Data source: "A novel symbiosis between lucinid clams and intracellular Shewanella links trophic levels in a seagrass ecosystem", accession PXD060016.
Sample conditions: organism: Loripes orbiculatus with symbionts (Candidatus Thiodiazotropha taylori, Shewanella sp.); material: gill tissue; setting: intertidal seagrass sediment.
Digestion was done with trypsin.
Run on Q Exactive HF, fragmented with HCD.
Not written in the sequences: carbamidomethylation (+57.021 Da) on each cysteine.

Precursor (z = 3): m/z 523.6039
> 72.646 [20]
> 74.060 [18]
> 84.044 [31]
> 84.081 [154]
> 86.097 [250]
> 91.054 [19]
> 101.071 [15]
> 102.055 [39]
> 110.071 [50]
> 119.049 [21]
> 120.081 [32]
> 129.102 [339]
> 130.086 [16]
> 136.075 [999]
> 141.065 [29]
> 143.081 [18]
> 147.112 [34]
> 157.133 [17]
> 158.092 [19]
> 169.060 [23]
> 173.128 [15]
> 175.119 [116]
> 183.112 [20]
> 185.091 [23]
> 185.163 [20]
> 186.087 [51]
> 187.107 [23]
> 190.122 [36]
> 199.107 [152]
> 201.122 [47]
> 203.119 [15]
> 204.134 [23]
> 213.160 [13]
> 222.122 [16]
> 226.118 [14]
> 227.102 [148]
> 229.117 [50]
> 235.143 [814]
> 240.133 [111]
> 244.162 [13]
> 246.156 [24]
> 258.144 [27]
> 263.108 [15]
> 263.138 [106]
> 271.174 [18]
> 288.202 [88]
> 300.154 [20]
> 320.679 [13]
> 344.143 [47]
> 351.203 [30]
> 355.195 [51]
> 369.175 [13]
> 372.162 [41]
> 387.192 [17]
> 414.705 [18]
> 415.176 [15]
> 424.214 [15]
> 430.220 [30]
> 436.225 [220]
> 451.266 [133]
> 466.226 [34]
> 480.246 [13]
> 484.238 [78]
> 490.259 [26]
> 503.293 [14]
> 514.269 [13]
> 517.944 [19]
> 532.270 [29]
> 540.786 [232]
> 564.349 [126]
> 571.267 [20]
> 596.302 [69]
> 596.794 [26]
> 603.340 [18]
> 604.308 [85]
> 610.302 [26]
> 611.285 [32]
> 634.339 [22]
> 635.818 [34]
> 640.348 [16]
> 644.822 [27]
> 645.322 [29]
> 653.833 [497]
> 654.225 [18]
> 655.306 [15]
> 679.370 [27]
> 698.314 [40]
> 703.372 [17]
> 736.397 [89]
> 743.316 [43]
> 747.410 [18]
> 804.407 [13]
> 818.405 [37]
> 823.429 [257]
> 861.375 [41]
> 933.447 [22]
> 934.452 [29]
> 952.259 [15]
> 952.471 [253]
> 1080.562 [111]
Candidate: YVPEKESGDLYLR 0.99
PTMs: none
Formula: C71H109N17O23
Precursor mass error: +1.0 ppm
Explained intensity: 75%
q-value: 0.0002
Protein: cytochrome-c oxidase (coxB, A0A9E4KCF1)
Assigned peaks:
84.044,Imm-E-H2O
84.081,Imm-K-NH3
86.097,Imm-L/I
102.055,Imm-E
136.075,Imm-Y
158.092,y1-NH3
175.119,y1
199.107,int. PE-CO
201.122,int. DL-CO
227.102,int. PE
229.117,int. DL
235.143,a2
240.133,int. EK-H2O
258.144,int. EK
263.138,b2
271.174,y2-NH3
288.202,y2
355.195,int. PEK
436.225,y11^3
451.266,y3
484.238,int. PEKE
532.270,y9-NH3^2
540.786,y9^2
564.349,y4
571.267,int. PEKES
596.302,y10-H2O^2
596.794,y10-NH3^2
644.822,y11-H2O^2
645.322,y11-NH3^2
653.833,y11^2
679.370,y5
703.372,y12^2
736.397,y6
823.429,y7
934.452,y8-H2O
952.471,y8
1080.562,y9